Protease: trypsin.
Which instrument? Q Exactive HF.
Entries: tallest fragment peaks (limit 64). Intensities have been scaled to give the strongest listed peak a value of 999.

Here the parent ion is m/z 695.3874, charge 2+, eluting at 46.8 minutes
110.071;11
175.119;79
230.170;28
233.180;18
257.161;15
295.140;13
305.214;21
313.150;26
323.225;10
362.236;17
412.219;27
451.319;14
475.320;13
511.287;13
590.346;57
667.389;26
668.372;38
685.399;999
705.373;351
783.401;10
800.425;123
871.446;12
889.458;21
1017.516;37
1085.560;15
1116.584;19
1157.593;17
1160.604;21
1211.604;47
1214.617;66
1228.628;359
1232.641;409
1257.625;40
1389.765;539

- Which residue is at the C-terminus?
  Arginine, written R.

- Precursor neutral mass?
  Take the m/z, subtract 1.00728, multiply what remains by 2, and you get 1388.760 Da.

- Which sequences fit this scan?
  (tmtpro)-GLDDPSQVVR [99%]

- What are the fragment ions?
  y1	175.119
y6	685.399
y7	800.425
b1	362.236
b2	475.320
b3	590.346
b4	705.373
b6	889.458
b7	1017.516
b8	1116.584
y2-NH3	257.161
y6-H2O	667.389
y6-NH3	668.372
y7-NH3	783.401
b6-H2O	871.446
parent	1389.765
int PSQ-H2O	295.140
int PSQ	313.150
int PSQV	412.219
int PSQVV	511.287
whole tag	305.214

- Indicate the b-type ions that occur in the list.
  b1, b2, b3, b4, b6, b7 and b8.